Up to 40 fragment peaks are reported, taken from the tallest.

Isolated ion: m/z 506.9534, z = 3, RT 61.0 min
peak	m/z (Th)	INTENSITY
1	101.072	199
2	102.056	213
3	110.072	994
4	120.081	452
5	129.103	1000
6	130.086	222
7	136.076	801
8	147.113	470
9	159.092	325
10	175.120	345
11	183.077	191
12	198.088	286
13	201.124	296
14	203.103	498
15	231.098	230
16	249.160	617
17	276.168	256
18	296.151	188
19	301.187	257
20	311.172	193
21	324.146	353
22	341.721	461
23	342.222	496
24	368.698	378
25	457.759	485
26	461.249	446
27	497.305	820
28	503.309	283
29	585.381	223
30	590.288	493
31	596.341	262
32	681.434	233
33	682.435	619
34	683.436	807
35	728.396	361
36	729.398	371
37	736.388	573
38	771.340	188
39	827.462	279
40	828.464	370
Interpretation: AQGWAPLKAPPTPGK 90%
Mods: none
Formula: C71H111N19O18
Monoisotopic mass: 1517.8354 Da
Mass error: +1.9 ppm
Matched intensity: 19%
Bonds covered: 4 of 14
Protein: Copine-1 (Cpne1, Q8C166)
Location: 514-528
Order not shown by the fragments: A1-A5, P6-A9, P10-T12, P13-G14
Fragment ions: 101.072 [imm Q]; 129.103 [y1-18]; 130.086 [y1-17]; 147.113 [y1]; 159.092 [imm W]; 183.077 [b2-17]; 301.187 [y3]; 503.309 [y10^2]; 596.341 [y6]
Likely interfering peptide: TIRDLEVVEGSAAR (3+), giving 175.120 [y1]; 461.249 [y5]; 590.288 [y6]; 728.396 [b6]; 827.462 [b7]

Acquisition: Biological source: Mus musculus. Experimental condition: genotype: wild type; health: healthy. Digestion protease: trypsin. Instrument: Q Exactive HF-X; fragmentation: HCD.